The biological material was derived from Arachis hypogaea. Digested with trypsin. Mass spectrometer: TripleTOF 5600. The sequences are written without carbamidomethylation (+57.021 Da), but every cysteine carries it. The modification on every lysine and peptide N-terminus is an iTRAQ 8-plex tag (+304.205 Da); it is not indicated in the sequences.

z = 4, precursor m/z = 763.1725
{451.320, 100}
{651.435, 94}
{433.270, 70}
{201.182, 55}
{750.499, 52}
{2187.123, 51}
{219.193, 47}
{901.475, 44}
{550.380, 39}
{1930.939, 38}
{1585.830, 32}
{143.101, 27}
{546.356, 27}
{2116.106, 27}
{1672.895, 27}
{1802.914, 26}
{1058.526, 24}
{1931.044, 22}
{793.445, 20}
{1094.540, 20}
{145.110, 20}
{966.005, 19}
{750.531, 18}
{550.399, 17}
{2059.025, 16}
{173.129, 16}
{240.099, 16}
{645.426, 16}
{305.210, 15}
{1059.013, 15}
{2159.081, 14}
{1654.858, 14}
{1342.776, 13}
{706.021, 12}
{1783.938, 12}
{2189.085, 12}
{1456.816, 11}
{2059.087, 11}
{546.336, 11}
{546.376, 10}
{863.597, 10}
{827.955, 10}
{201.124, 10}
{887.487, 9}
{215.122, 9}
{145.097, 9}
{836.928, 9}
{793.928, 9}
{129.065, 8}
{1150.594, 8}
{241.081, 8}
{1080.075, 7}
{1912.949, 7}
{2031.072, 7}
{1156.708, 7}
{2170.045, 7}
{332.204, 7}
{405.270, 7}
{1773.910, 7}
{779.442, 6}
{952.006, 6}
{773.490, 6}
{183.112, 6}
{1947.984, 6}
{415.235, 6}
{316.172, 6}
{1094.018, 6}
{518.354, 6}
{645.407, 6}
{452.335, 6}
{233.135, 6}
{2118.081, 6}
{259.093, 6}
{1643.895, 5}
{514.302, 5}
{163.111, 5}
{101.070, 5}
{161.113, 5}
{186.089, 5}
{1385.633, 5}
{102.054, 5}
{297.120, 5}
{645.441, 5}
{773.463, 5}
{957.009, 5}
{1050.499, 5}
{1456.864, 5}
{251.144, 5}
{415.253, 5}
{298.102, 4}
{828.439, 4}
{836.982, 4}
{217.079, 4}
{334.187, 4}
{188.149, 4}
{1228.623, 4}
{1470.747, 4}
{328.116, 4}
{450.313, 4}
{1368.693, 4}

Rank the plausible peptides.
QIVQNLRGENESEEQGAIVTVK
Confidence in the match: 99%
Other candidates: nothing close

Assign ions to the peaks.
immonium Q 101.070
immonium E 102.054
int. GA 129.065
int. VT-CO 173.129
int. VT-H2O 183.112
int. QG 186.089
int. VT 201.124
int. EE-H2O 241.081
int. EE 259.093
a1 405.270
b1 433.270
y1 451.320
a2 518.354
b2 546.356
y2 550.380
b3 645.426
y3 651.435
y4 750.499
b4 773.490
b11++ 793.445
b12-H2O++ 827.955
b12-NH3++ 828.439
y5 863.597
b13++ 901.475
b14++ 966.005
b16++ 1058.526
b18++ 1150.594
b7 1156.708
b9 1342.776
b10 1456.816
b11 1585.830
b12-H2O 1654.858
b12 1672.895
b13-H2O 1783.938
b14-H2O 1912.949
b14 1930.939
b15 2059.025
b17-NH3 2170.045
b17 2187.123

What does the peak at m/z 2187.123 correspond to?
The ion at m/z 2187.123 is b17, corresponding to the first 17 residues (QIVQNLRGENESEEQGA), charge 1+.

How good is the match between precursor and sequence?
Error -1.8 ppm vs. calculated m/z 763.1739.